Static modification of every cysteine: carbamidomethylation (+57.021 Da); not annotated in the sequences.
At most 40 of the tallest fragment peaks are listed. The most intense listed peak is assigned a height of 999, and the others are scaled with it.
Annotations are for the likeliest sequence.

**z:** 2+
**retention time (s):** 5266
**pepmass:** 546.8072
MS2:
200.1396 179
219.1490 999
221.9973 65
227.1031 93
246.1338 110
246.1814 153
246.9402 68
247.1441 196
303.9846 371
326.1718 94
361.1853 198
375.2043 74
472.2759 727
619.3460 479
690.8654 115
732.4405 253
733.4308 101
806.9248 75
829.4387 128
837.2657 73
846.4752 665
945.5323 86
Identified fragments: 246.1814 -> y2 | 472.2759 -> y4 | 619.3460 -> y5 | 732.4405 -> y6 | 846.4752 -> y7 | 945.5323 -> y8 | 247.1441 -> b2 | 361.1853 -> b3 | 829.4387 -> b7-H2O | 219.1490 -> a2 | 227.1031 -> internal PE | 326.1718 -> internal PEV | 375.2043 -> internal NLF
Ranking:
#1 FVNLFPEVK: 99%
PTMs: none
Formula: C54H81N11O13
Monoisotopic mass: 1091.6015 Da
Matched intensity: 78%
Cleavages seen: 6 of 8
Protein match: AP-2 complex subunit alpha-2 (AP2A2, Q0VCK5)
Location: 548-556

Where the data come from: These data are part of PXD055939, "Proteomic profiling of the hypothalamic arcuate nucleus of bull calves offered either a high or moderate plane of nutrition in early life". In terms of species, the sample is from Bos taurus. Recorded for this sample: material: hypothalamic arcuate nucleus. The protease used was trypsin. The fragmentation method was HCD, and the measurements were made on Q Exactive HF.